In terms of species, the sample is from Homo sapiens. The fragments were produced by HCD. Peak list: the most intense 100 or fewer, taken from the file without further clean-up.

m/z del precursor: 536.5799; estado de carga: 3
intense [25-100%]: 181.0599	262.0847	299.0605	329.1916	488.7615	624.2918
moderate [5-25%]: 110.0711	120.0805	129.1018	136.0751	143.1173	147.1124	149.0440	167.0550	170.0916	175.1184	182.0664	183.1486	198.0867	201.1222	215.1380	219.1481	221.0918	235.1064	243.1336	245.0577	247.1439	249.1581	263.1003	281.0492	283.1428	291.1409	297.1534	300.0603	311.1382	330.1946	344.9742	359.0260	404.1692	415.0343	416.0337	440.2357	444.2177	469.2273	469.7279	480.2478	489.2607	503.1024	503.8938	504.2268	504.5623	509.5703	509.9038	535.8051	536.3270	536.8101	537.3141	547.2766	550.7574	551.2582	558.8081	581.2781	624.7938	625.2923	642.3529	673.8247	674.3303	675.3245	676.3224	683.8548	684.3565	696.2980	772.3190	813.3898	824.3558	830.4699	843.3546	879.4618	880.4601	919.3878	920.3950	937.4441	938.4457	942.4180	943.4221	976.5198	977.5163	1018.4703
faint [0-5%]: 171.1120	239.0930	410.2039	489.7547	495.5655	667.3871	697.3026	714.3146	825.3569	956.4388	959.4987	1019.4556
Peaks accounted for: 175.1184 is y1; 329.1916 is y3; 444.2177 is y4; 581.2781 is y5; 291.1409 is y5++; 696.2980 is y6; 824.3558 is y7; 937.4441 is y8; 469.2273 is y8++; 550.7574 is y9++; 624.2918 is y10++; 673.8247 is y11++; 262.0847 is b2; 404.1692 is y7-NH3++; 198.0867 is b2-CH4SO; 245.0577 is b2-NH3; 297.1534 is b3-CH4SO; 410.2039 is internal VFY; 110.0711 is immonium H; 120.0805 is immonium F; 136.0751 is immonium Y; 330.1946 is y3 M+1; 469.7279 is y8++ M+1; 551.2582 is y9++ M+1; 624.7938 is y10++ M+1; 625.2923 is y10++ M+2; 674.3303 is y11++ M+1; 697.3026 is y6 M+1; 825.3569 is y7 M+1; 938.4457 is y8 M+1
Peptide: NM(+15.99)VFYLQDHDPGR
Posterior probability: 99%
Modified residues: oxidation on M2
Elemental formula: C70H102N20O22S
Explained intensity: 40%
Backbone bonds with an ion: 10 of 12
Source protein: N-acetyllactosaminide beta-1,3-N-acetylglucosaminyltransferase 3 (B3GNT3, Q9Y2A9)
Protein's organism: Homo sapiens
Measured neutral mass: 1606.718 Da